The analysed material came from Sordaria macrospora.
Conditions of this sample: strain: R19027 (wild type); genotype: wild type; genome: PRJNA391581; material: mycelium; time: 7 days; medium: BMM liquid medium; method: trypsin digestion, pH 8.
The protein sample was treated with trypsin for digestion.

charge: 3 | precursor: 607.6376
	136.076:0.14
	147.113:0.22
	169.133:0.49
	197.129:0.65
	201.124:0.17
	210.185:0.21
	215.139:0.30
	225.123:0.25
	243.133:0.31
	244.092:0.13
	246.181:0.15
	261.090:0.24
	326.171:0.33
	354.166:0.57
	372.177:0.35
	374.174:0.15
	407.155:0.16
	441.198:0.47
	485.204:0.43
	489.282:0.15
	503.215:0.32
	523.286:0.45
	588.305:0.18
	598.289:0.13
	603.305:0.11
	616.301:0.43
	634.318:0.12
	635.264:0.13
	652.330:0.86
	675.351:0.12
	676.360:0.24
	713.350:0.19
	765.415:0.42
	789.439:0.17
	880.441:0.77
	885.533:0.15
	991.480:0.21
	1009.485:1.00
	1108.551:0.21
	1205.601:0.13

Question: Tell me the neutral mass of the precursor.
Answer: Evaluating 3 × (m/z − 1.00728) gives 1819.891 Da.

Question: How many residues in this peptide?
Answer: The peptide is 15 residues long.

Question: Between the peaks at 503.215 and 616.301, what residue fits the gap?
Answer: It works out to 113.086, which fits leucine or isoleucine (L/I) (residue mass 113.084).

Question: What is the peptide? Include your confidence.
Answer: ELEMLPVEDIENYVK
Estimated confidence: secure, 99%
Next best: none

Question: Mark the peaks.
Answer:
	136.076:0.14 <Imm-Y>
	147.113:0.22 <y1>
	169.133:0.49 <int PV-CO>
	197.129:0.65 <int PV>
	201.124:0.17 <?>
	210.185:0.21 <?>
	215.139:0.30 <a2>
	225.123:0.25 <b2-H2O>
	243.133:0.31 <b2>
	244.092:0.13 <int EN>
	246.181:0.15 <y2>
	261.090:0.24 <int EM>
	326.171:0.33 <int PVE>
	354.166:0.57 <b3-H2O>
	372.177:0.35 <b3>
	374.174:0.15 <int LEM>
	407.155:0.16 <int ENY>
	441.198:0.47 <int PVED>
	485.204:0.43 <b4-H2O>
	489.282:0.15 <?>
	503.215:0.32 <b4>
	523.286:0.45 <y4>
	588.305:0.18 <a5>
	598.289:0.13 <b5-H2O>
	603.305:0.11 <y10²⁺>
	616.301:0.43 <b5>
	634.318:0.12 <y5-H2O>
	635.264:0.13 <?>
	652.330:0.86 <y5>
	675.351:0.12 <?>
	676.360:0.24 <?>
	713.350:0.19 <b6>
	765.415:0.42 <y6>
	789.439:0.17 <?>
	880.441:0.77 <y7>
	885.533:0.15 <?>
	991.480:0.21 <y8-H2O>
	1009.485:1.00 <y8>
	1108.551:0.21 <y9>
	1205.601:0.13 <y10>

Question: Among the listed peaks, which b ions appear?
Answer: b2, b3, b4, b5 and b6.

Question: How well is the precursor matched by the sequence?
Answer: Using the theoretical m/z of 607.6377, one obtains an error of -0.2 ppm.

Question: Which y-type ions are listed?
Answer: y1, y2, y4, y5, y6, y7, y8, y9 and y10.

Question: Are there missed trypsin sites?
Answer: No site was missed.